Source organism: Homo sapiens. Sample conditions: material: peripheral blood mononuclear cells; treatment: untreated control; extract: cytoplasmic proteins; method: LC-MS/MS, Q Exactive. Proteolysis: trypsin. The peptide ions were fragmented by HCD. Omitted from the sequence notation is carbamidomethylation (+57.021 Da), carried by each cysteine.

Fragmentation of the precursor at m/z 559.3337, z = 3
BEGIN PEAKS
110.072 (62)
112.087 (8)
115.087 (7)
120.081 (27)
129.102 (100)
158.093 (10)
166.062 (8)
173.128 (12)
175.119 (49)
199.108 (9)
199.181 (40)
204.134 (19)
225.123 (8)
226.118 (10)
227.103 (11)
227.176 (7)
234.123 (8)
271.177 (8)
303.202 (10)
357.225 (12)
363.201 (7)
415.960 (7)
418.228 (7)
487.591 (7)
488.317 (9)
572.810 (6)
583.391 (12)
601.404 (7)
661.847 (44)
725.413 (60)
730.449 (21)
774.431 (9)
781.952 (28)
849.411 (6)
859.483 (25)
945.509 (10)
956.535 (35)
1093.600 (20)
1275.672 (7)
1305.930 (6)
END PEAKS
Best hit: LLSIRHPEELSLLR [99%]
Modified residues: none | Molecular formula: C75H130N22O21 | Share of listed intensity explained: 57% | Cleavages seen: 9 of 13 | Source protein: Fermitin family homolog 3 (FERMT3, Q86UX7) | Protein positions: 130-143 | Order taken from the database: S3-R5, S11-L13
Matched peaks:
BEGIN PEAKS
110.072 (62) <immonium H>
112.087 (8) <immonium R-NH3>
115.087 (7) <n/a>
120.081 (27) <n/a>
129.102 (100) <n/a>
158.093 (10) <y_1-NH3>
166.062 (8) <n/a>
173.128 (12) <n/a>
175.119 (49) <y_1>
199.108 (9) <int PE-CO>
199.181 (40) <a_2>
204.134 (19) <n/a>
225.123 (8) <n/a>
226.118 (10) <n/a>
227.103 (11) <int PE>
227.176 (7) <b_2>
234.123 (8) <n/a>
271.177 (8) <y_2-NH3>
303.202 (10) <n/a>
357.225 (12) <int SIR>
363.201 (7) <n/a>
415.960 (7) <n/a>
418.228 (7) <n/a>
487.591 (7) <n/a>
488.317 (9) <y_4>
572.810 (6) <n/a>
583.391 (12) <b_5>
601.404 (7) <y_5>
661.847 (44) <n/a>
725.413 (60) <y_12++>
730.449 (21) <y_6>
774.431 (9) <n/a>
781.952 (28) <y_13++>
849.411 (6) <n/a>
859.483 (25) <y_7>
945.509 (10) <n/a>
956.535 (35) <y_8>
1093.600 (20) <y_9>
1275.672 (7) <n/a>
1305.930 (6) <n/a>
END PEAKS